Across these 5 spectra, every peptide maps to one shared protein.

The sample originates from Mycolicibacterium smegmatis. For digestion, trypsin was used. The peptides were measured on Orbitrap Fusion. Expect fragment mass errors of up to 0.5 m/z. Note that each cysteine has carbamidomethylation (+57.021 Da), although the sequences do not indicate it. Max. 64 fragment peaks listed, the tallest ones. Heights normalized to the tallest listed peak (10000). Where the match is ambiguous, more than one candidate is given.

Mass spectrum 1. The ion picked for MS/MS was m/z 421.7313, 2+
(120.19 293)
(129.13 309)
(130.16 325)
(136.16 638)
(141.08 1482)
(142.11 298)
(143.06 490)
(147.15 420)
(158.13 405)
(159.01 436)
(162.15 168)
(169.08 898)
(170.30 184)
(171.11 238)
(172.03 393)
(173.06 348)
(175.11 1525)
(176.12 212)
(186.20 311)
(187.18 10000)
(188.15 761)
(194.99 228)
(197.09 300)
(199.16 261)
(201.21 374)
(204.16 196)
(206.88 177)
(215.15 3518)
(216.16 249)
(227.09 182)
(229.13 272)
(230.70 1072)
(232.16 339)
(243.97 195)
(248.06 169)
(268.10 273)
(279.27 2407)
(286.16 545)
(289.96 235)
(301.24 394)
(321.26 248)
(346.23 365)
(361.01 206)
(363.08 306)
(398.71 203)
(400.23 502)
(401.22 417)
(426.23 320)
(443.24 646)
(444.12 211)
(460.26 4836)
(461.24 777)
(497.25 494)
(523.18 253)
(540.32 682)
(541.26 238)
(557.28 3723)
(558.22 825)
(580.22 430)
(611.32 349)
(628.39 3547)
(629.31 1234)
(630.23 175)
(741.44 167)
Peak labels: y1 175.11, y2 232.16, y3 363.08, y4 460.26, y4++ 230.70, y5 557.28, y5++ 279.27, y6 628.39, b2 215.15, b3 286.16, y1-NH3 158.13, y3-NH3 346.23, y4-NH3 443.24, y5-NH3 540.32, b2-H2O 197.09, b3-H2O 268.10, a2 187.18, y4-NH3 M+1 444.12, y4 M+1 461.24, y5-NH3 M+1 541.26, y5 M+1 558.22, y6 M+1 629.31
First choice: TLAPPMGR [high]

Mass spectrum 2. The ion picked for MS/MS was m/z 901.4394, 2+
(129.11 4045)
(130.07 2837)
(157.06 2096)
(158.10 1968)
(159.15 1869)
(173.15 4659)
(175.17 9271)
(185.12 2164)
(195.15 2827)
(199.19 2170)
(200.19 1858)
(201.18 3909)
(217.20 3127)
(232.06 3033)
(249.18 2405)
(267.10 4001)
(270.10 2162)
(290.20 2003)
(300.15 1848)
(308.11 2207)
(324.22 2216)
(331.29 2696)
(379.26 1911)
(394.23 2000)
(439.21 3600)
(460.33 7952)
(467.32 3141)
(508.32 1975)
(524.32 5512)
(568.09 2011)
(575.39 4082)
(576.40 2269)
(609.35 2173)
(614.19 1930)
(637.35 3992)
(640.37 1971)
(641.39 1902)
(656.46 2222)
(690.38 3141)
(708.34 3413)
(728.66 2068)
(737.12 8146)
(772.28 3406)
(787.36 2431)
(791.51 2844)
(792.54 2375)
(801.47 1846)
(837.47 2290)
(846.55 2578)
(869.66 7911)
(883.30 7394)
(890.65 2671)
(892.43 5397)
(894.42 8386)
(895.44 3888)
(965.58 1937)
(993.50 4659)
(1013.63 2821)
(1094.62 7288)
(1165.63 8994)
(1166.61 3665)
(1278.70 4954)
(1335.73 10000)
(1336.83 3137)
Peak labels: y1 175.17, y3 331.29, y4 460.33, y5 575.39, y6 690.38, y7 837.47, y8 894.42, y9 993.50, y10 1094.62, y11 1165.63, y12 1278.70, y13 1335.73, y14++ 737.12, y15++ 801.47, b2 201.18, b4 467.32, b5 524.32, b6 637.35, b7 708.34, b10 965.58, b8-H2O 791.51, a2 173.15, a6 609.35, p-H2O++ 892.43, y8 M+1 895.44, y11 M+1 1166.61, y13 M+1 1336.83
First choice: TVEHGLATVGFDDEGVR [high]

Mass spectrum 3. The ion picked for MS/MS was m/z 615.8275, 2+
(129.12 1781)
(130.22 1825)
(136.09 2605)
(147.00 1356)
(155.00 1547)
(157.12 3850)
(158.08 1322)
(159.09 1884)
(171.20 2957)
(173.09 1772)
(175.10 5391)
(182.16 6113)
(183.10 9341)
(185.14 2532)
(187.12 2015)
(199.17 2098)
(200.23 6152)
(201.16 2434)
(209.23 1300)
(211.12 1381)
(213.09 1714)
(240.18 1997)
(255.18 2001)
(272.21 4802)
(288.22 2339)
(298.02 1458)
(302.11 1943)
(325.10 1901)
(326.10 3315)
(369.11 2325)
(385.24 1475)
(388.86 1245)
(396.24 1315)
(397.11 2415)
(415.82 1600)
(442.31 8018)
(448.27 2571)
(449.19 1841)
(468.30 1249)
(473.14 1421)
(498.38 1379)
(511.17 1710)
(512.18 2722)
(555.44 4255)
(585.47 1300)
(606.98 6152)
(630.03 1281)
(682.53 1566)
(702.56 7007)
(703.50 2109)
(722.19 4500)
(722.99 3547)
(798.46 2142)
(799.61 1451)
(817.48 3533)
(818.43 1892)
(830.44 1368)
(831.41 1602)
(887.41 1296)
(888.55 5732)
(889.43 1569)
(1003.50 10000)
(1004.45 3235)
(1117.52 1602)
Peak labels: y1 175.10, y2 272.21, y3 385.24, y4 442.31, y5 555.44, y6 702.56, y7 817.48, y8 888.55, y9 1003.50, y1-H2O 157.12, y2-NH3 255.18, b2-NH3 211.12, b3-H2O 325.10, b3-NH3 326.10, b4-H2O 396.24, b4-NH3 397.11, b5-H2O 511.17, b5-NH3 512.18, a2 200.23, p-H2O++ 606.98, y6 M+1 703.50, y7 M+1 818.43, y8 M+1 889.43, y9 M+1 1004.45
First choice: QVDADFLGLPR [high]

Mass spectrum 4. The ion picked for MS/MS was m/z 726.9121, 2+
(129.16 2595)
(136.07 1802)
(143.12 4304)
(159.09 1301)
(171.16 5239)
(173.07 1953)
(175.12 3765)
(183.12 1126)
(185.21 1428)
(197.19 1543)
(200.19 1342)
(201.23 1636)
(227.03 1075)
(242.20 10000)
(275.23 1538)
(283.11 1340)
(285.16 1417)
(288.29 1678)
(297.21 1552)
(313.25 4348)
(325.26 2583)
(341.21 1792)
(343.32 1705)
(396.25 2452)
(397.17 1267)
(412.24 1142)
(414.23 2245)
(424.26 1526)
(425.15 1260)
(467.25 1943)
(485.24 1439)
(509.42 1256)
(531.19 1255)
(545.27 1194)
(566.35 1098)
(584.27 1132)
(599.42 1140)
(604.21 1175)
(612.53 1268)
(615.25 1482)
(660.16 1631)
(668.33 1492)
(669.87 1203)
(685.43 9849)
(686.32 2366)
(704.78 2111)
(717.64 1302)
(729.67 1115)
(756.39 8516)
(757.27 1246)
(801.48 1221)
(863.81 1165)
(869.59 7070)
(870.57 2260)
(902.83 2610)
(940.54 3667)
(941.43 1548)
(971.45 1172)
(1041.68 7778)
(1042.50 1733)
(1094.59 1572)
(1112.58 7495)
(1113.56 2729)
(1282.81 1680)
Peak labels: y1 175.12, y6 685.43, y7 756.39, y8 869.59, y9 940.54, y10 1041.68, y11 1112.58, y13 1282.81, b2 171.16, b3 242.20, b4 341.21, b5 412.24, b7 584.27, y6-NH3 668.33, y11-H2O 1094.59, b7-H2O 566.35, a2 143.12, a4 313.25, y6 M+1 686.32, y7 M+1 757.27, y8 M+1 870.57, y9 M+1 941.43, y10 M+1 1042.50, y11 M+1 1113.56
First choice: AVAVATALAPLNGER [high]

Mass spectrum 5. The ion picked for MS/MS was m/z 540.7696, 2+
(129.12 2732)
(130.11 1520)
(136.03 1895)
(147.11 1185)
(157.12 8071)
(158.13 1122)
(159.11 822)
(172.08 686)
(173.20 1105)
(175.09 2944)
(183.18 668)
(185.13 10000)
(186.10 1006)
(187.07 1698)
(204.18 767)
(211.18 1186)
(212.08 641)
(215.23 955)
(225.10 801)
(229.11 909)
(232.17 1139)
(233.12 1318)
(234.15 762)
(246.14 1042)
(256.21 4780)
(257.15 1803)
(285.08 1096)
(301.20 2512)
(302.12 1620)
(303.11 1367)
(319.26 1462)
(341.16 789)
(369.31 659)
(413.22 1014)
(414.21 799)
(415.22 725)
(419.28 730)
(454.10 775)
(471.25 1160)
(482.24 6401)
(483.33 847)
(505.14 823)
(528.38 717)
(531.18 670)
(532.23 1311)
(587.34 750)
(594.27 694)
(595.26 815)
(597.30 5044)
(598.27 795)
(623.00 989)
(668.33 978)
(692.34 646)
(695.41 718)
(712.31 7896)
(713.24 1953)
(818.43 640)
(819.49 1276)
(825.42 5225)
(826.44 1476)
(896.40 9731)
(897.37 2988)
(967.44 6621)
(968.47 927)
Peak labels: y1 175.09, y2 232.17, y3 319.26, y4 482.24, y5 597.30, y6 712.31, y7 825.42, y7++ 413.22, y8 896.40, y9 967.44, b2 185.13, b3 256.21, b4 369.31, y3-H2O 301.20, y6-NH3 695.41, a2 157.12, a4 341.16, imm(Y) 136.03, y4 M+1 483.33, y5 M+1 598.27, y6 M+1 713.24, y7 M+1 826.44, y8 M+1 897.37, y9 M+1 968.47
First choice: IAALDDYSGR [high]

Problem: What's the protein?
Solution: Modulator of DNA gyrase (MSMEG_4464, A0R0P9).

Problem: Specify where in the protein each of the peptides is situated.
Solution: QVDADFLGLPR (6-16), AVAVATALAPLNGER (95-109), IAALDDYSGR (140-149), TLAPPMGR (208-215), TVEHGLATVGFDDEGVR (314-330).

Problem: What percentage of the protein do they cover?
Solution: 61 of the 505 residues, or 12%.